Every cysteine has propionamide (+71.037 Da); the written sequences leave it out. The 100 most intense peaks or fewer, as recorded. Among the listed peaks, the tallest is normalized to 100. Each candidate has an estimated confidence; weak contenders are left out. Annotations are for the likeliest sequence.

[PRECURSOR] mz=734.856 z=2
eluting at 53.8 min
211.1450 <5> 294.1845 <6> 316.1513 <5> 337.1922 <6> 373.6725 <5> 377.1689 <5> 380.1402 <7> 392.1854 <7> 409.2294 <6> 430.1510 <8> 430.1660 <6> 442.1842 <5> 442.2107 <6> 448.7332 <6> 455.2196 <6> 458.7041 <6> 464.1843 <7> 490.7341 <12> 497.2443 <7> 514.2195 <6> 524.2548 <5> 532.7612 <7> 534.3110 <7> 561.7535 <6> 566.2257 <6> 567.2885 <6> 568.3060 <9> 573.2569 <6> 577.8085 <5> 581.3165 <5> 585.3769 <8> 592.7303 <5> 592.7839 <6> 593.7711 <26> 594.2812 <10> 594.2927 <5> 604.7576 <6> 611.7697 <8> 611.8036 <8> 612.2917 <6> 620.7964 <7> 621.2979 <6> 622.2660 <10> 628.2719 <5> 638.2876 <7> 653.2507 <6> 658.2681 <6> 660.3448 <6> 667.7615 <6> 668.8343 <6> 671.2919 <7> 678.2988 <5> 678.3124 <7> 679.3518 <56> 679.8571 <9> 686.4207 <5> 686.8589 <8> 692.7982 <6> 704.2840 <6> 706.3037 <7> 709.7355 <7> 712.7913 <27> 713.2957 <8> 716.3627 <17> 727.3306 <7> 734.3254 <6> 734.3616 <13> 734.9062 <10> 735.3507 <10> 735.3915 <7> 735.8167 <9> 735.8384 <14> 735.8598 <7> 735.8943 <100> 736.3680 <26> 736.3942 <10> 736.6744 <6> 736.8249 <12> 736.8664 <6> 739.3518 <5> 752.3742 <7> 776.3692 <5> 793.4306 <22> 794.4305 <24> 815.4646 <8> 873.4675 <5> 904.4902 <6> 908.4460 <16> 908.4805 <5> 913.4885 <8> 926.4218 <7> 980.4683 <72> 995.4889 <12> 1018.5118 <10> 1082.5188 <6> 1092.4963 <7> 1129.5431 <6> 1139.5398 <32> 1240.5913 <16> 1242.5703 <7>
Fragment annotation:
793.4306	y6+
908.4460	y7+
995.4889	y8+
1082.5188	y9+
1139.5398	y10+
1240.5913	y11+
620.7964	y11++
679.3518	y5-NH3+
532.7612	y9-H2O++
561.7535	y10-NH3++
612.2917	y11-NH3++
668.8343	y12-NH3++
658.2681	b7-H2O+
621.2979	y11++ iso1
Proposed peptide: DITGSSDPYCIVK [near certain]
PTMs: only the fixed ones; Formula: C63H101N15O23S; Matched intensity: 19%; Cleavages seen: 6 of 12; Observed mass: 1467.697 Da; Order not fixed by the main ion series: D1-I2, P8-K13

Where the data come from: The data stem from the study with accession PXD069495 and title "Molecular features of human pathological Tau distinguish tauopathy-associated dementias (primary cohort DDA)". The sample comes from Homo sapiens. The sample: material: cerebral cortex; clinical group: Alzheimer disease; extract: sarkosyl-insoluble fraction. For digestion, trypsin was used. Mass spectrometer used: timsTOF Pro.